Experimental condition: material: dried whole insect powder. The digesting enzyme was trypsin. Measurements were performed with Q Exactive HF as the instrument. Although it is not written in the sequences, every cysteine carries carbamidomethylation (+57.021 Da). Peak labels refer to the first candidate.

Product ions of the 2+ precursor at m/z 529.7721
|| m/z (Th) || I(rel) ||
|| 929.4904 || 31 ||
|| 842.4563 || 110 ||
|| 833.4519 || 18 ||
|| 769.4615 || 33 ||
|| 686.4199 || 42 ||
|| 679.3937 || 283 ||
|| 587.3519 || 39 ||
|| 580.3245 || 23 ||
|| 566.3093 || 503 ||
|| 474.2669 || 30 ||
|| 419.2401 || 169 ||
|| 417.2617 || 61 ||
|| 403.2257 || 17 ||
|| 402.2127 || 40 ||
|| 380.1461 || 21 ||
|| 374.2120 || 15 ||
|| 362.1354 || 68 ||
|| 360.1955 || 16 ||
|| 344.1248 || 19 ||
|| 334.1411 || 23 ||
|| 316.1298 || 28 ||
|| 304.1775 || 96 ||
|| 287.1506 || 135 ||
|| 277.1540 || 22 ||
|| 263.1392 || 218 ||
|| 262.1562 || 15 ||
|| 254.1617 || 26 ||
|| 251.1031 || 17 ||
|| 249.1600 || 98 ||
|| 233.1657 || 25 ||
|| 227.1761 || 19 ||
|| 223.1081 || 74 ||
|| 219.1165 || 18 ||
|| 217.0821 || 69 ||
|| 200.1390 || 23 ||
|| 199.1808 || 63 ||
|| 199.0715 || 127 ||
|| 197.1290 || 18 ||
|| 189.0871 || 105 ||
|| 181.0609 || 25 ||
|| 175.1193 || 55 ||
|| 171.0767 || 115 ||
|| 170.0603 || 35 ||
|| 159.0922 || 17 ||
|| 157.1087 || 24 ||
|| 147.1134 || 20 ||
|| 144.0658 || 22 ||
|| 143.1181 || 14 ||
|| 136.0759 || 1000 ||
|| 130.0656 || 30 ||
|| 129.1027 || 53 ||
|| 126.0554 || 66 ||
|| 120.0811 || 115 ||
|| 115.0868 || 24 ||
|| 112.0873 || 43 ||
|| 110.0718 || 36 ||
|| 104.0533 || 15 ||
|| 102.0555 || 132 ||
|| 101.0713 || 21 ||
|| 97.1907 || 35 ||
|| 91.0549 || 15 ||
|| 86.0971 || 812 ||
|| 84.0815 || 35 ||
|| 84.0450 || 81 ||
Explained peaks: 263.1392 [y2], 419.2401 [y3], 566.3093 [y4], 679.3937 [y5], 842.4563 [y6], 929.4904 [y7], 217.0821 [b2], 380.1461 [b3], 402.2127 [y3-17], 199.0715 [b2-18], 362.1354 [b3-18], 102.0555 [a1], 189.0871 [a2], 223.1081 [int(SY-28)], 249.1600 [int(YL-28)], 251.1031 [int(SY)], 254.1617 [int(RP)], 277.1540 [int(YL)], 304.1775 [int(FR)], 417.2617 [int(LFR)], 580.3245 [int(YLFR)], 84.0450 [Imm-E-18], 86.0971 [Imm-L/I], 112.0873 [Imm-R-17], 120.0811 [Imm-F], 136.0759 [Imm-Y]
Putative peptide: ESYLFRPF
Probability correct: 99%
Formula: C52H71N11O13 | Precursor error: +6.0 ppm | Bond coverage: 6 of 7 | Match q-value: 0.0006 | Source protein: Apolipophorins (Q9U943) | Measured neutral mass: 1057.530 Da | Termini: one end was not made by the enzyme | Residues whose order the peaks leave open: P7-F8